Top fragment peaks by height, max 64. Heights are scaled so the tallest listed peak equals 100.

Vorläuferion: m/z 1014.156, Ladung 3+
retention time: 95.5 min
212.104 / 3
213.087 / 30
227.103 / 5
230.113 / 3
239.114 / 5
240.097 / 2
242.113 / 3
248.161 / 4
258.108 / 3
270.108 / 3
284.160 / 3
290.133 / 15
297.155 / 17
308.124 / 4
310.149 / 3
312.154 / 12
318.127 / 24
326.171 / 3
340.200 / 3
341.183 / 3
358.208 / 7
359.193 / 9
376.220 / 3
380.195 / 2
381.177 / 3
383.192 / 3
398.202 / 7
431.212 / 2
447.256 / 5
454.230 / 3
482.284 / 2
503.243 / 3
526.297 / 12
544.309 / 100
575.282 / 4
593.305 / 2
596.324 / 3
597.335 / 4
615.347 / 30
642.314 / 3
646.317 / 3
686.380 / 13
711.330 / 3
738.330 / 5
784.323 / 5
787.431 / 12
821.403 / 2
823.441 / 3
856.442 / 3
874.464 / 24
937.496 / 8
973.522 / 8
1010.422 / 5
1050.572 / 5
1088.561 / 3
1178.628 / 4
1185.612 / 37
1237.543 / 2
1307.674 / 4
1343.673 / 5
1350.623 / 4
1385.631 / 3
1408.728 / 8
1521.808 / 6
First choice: MWLSGYLTAAQSTSAEGTPDVSTAAPAQTK (99%)
Modified residues: none
Chemical formula: C131H206N34O47S
Cleavages seen: 14 of 29
From protein: assimilatory sulfite reductase (NADPH) (BG04_31, A0A0B6AJV0)
Location: 31-60
Organism: Priestia megaterium
Identified fragments:
y2 248.161
y3 376.220
y4 447.256
y5 544.309
y6 615.347
y7 686.380
y8 787.431
y9 874.464
y11 1088.561
y12 1185.612
y12^2+ 593.305
y14 1343.673
b2 318.127
b3 431.212
b6 738.330
y3-18 358.208
y3-17 359.193
y5-18 526.297
y6-18 597.335
a2 290.133
QT-18 internal 212.104
PD internal 213.087
QT internal 230.113
AEG-18 internal 240.097
AEG internal 258.108
PAQ internal 297.155
SGY internal 308.124
PDV internal 312.154
TAAP internal 341.183
PAQT internal 398.202
Likely co-fragmented peptide: THANDTGSPEVQIAVLTEQINNLNGHLR/3 at m/z 1014.52, with b2 239.114, b3 310.149, y4 482.284, y5 596.324, b8 784.323, y8 937.496, b10 1010.422, b12 1237.543, y11 1307.674, b13 1350.623, y12 1408.728, y13 1521.808

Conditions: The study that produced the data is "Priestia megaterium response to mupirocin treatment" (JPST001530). Taxonomy: Priestia megaterium NBRC 15308 = ATCC 14581. Sample conditions: strain: NBRC 15308 (ATCC 14581). Digestion: trypsin. The experiment used Q Exactive as its mass spectrometer.